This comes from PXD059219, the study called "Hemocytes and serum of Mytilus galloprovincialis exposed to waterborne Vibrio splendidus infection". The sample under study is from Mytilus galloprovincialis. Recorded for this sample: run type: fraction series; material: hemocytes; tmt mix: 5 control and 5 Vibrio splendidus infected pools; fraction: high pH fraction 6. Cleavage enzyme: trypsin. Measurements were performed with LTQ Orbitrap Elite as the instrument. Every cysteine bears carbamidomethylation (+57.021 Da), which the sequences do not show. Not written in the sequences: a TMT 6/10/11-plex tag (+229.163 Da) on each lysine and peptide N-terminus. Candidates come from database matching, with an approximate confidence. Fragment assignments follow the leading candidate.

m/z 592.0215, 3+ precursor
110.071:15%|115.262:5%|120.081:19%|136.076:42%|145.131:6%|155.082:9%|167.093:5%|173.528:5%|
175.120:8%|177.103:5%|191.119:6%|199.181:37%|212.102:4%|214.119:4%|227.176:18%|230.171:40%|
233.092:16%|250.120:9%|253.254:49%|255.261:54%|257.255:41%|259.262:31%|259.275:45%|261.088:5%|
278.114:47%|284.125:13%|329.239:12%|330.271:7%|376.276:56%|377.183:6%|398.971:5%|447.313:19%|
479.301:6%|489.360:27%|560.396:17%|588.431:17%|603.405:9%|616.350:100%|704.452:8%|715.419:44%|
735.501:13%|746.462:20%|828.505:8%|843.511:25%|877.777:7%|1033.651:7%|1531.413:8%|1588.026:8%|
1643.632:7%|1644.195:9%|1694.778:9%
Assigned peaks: {"whole tag": 230.17, "b1": 329.24, "y1": 376.28, "y2": 489.36, "y3": 603.41, "b4": 616.35, "y4": 704.45, "b5": 715.42, "b6": 828.51}
Proposed peptide: VTADVINAGTNLK, 99%
PTMs: only the fixed ones
Molecular formula: C72[13C]8H138N18[15N]2O24
Theoretical neutral mass: 1773.0402 Da
Error: +1.4 ppm
Explained intensity: 31%
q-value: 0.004
Organism: Mytilus galloprovincialis
Neutral mass: 1773.043 Da
Stretches of unproven order: T2-D4, N7-G9